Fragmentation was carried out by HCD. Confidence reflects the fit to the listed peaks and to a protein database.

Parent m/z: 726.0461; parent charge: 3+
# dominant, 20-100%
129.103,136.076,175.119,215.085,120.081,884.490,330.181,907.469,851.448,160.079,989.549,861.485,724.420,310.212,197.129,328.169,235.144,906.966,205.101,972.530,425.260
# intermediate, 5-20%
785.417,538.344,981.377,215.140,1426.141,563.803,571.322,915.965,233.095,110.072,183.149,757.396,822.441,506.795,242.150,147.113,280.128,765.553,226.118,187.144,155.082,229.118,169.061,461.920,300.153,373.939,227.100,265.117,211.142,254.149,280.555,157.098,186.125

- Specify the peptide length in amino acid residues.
  Peptide length = 17 residues.

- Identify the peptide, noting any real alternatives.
    MTLQ[+0.9840]GLEYLHQHWILHR, probability 95%
  MTLQGLEYLHQHWILHR as its M+1 isotope, probability 5%

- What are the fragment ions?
  175.119	y1
425.260	y3
538.344	y4
724.420	y5
861.485	y6
989.549	y7
563.803	y8²⁺
851.448	y13²⁺
915.965	y14²⁺
972.530	y15²⁺
233.095	b2
757.396	y11-H2O²⁺
906.966	y14-H2O²⁺
907.469	y14-NH3²⁺
215.085	b2-H2O
328.169	b3-H2O
205.101	a2
187.144	int TL-CO
197.129	int TL-H2O
215.140	int TL
300.153	int LQ[+0.9840]G
110.072	imm H
136.076	imm Y

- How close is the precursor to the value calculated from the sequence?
  With a calculated m/z of 726.0422, the error comes to +5.4 ppm.

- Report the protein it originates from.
  Cyclin-dependent kinase 7 (CDK7, P50613), residues 120 to 136.

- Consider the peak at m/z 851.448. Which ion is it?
  The peak at m/z 851.448 belongs to y13²⁺, i.e. the last 13 residues (GLEYLHQHWILHR), charge 2+.

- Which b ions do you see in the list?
  b2.